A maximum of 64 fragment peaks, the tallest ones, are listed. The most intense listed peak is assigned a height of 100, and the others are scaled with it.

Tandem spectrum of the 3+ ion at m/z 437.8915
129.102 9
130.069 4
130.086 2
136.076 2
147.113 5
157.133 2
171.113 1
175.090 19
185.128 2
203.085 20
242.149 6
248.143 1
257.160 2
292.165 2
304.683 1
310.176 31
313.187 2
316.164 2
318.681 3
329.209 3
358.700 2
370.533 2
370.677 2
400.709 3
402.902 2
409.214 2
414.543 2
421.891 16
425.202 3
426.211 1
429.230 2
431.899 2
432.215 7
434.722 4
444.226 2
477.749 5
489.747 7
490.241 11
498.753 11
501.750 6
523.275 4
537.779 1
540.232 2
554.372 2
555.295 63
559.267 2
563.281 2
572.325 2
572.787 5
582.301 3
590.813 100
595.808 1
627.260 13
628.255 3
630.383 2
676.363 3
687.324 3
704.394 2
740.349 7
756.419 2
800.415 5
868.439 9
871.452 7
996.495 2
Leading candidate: MAIQKISDDYK
Estimated probability: 0.99
Monoisotopic mass: 1310.6540 Da
Matched intensity: 79%
Order not shown by the fragments: none
Assignments: 129.102 -> y1-H2O, 130.086 -> y1-NH3, 136.076 -> imm. Y, 147.113 -> y1, 157.133 -> int AI-CO, 175.090 -> a2, 185.128 -> int AI, 203.085 -> b2, 242.149 -> int IQ, 257.160 -> int QK, 292.165 -> y2-H2O, 310.176 -> y2, 313.187 -> int AIQ, 316.164 -> b3, 370.533 -> y9+++, 370.677 -> y6++, 425.202 -> y3, 426.211 -> b4-H2O, 432.215 -> prec-NH3+++, 434.722 -> y7++, 444.226 -> b4, 489.747 -> y8-H2O++, 490.241 -> y8-NH3++, 498.753 -> y8++, 501.750 -> b9++, 540.232 -> y4, 555.295 -> y9++, 572.325 -> b5, 582.301 -> y10-NH3++, 590.813 -> y10++, 627.260 -> y5, 740.349 -> y6, 868.439 -> y7, 996.495 -> y8

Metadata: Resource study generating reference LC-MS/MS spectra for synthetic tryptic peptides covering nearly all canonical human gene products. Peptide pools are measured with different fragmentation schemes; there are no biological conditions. Conditions of this sample: run type: standard. Fragmentation | HCD. Sample: chemically synthesised peptides.